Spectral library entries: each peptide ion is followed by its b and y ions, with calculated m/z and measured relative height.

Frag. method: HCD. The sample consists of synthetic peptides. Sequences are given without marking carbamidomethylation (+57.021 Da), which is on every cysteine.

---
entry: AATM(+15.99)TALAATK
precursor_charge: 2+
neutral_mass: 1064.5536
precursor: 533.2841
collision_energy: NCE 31
mass_to_charge: [462.247, 675.404, 147.113, 143.081, 822.439, 574.356, 923.487, 248.160, 503.319, 390.235, 244.129, 411.723, 338.205, 319.198, 747.371, 391.165, 497.766]
relInt: [1000, 987, 439, 367, 360, 346, 244, 231, 201, 192, 188, 188, 159, 151, 109, 65, 53]
ann: ["y9^2+", "y7", "y1", "b2", "y8", "y6", "y9", "y2", "y5", "y4", "b3", "y8^2+", "y7^2+", "y3", "b8", "b4", "y10^2+"]

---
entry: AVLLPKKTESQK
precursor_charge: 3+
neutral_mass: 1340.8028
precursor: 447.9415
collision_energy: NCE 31
mass_to_charge: [473.272, 586.356, 529.814, 171.113, 945.536, 720.389, 147.113, 284.197, 592.294, 635.890, 424.745, 848.484]
relInt: [1000, 542, 243, 195, 186, 123, 109, 90, 72, 58, 40, 36]
ann: ["y8^2+", "y10^2+", "y9^2+", "b2", "y8", "y6", "y1", "b3", "y5", "y11^2+", "y7^2+", "y7"]

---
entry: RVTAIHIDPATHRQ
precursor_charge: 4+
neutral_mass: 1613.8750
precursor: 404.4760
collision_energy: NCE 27
mass_to_charge: [453.761, 355.191, 339.706, 541.346, 440.236, 428.262, 358.853, 541.284, 502.288, 220.622, 303.178, 412.704, 271.146, 469.246, 709.374, 612.321, 678.405, 147.076, 824.401, 306.664, 357.224, 490.276, 906.516, 594.318, 256.177, 396.548, 302.843, 438.242, 937.485, 680.360, 392.556, 588.330, 335.194, 486.932, 179.116]
relInt: [1000, 653, 343, 240, 229, 207, 136, 130, 106, 92, 82, 77, 74, 68, 57, 51, 30, 26, 22, 20, 19, 16, 14, 9, 8, 8, 7, 6, 4, 4, 4, 4, 4, 2, 1]
ann: ["b8^2+", "y6^2+", "b6^2+", "b5", "y3", "b4", "y9^3+", "y4", "b9^2+", "y3^2+", "y2", "y7^2+", "y4^2+", "y8^2+", "y6", "y5", "b6", "y1", "y7", "y5^2+", "b3", "b13^3+", "b8", "y10^2+", "b2", "y10^3+", "b8^3+", "b12^3+", "y8", "y12^2+", "b11^3+", "b11^2+", "b9^3+", "y13^3+", "b3^2+"]

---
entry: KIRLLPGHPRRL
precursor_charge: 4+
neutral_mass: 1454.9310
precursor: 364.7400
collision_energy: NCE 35
mass_to_charge: [443.286, 416.749, 405.591, 368.222, 529.833, 473.291, 278.168, 271.182, 339.712, 541.357, 288.203, 242.186, 678.416, 398.287, 256.189, 511.371, 132.102, 832.490, 312.731]
relInt: [1000, 812, 626, 150, 107, 80, 60, 59, 36, 30, 23, 12, 12, 11, 11, 11, 10, 9, 8]
ann: ["y11^3+", "y7^2+", "y10^3+", "y6^2+", "y9^2+", "y8^2+", "y7^3+", "y4^2+", "y5^2+", "y4", "y2", "b2", "y5", "b3", "b4^2+", "b4", "y1", "y7", "b5^2+"]

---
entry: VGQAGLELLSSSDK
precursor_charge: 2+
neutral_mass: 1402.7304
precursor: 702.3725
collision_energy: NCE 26
mass_to_charge: [1048.552, 1119.589, 878.447, 285.156, 523.236, 749.404, 356.193, 636.320, 991.531, 624.328, 436.204, 1304.669, 652.838, 526.298, 881.509, 413.214, 157.097, 768.425, 349.172, 655.341, 147.113, 1247.648, 968.541, 560.298, 1257.632]
relInt: [1000, 739, 528, 488, 350, 267, 261, 256, 239, 172, 138, 131, 96, 95, 75, 65, 61, 56, 55, 55, 30, 26, 19, 19, 10]
ann: ["y10", "y11", "y8", "b3", "y5", "y7", "b4", "y6", "y9", "y12^2+", "y4", "y13", "y13^2+", "b6", "b9", "b5", "b2", "b8", "y3", "b7", "y1", "y12", "b10", "y11^2+", "b13"]

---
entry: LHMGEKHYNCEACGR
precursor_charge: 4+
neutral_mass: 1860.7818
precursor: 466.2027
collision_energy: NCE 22
mass_to_charge: [463.208, 392.171, 467.201, 490.880, 700.298, 232.140, 251.150, 537.887, 635.776, 583.573, 735.816, 592.251, 555.761, 424.187, 232.108, 196.589, 498.740, 376.644, 370.843, 382.191, 432.185, 568.255, 752.281, 647.774, 417.208, 175.119, 544.224, 740.806, 494.207]
relInt: [1000, 937, 747, 262, 248, 191, 166, 152, 131, 123, 118, 101, 98, 85, 76, 75, 34, 33, 33, 32, 28, 24, 20, 20, 16, 14, 11, 10, 10]
ann: ["y4", "y3", "b11^3+", "b12^3+", "b11^2+", "y2", "b2", "y13^3+", "b10^2+", "y14^3+", "b12^2+", "y5", "b9^2+", "b10^3+", "y4^2+", "y3^2+", "b8^2+", "y6^2+", "b9^3+", "b3", "y10^3+", "b5", "y6", "y10^2+", "b7^2+", "y1", "b13^3+", "y12^2+", "y12^3+"]

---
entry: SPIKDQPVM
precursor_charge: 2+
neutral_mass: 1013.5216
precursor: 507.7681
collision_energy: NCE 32
mass_to_charge: [669.357, 150.058, 383.708, 185.092, 335.182, 717.360, 346.180, 298.176, 830.444, 865.478, 464.252, 541.298, 249.127, 433.243, 766.409, 426.271]
relInt: [1000, 617, 446, 158, 116, 87, 80, 75, 68, 65, 52, 49, 49, 37, 35, 31]
ann: ["b6", "y1", "b7^2+", "b2", "b6^2+", "y6", "y3", "b3", "y7", "b8", "y8^2+", "b5", "y2", "b8^2+", "b7", "b4"]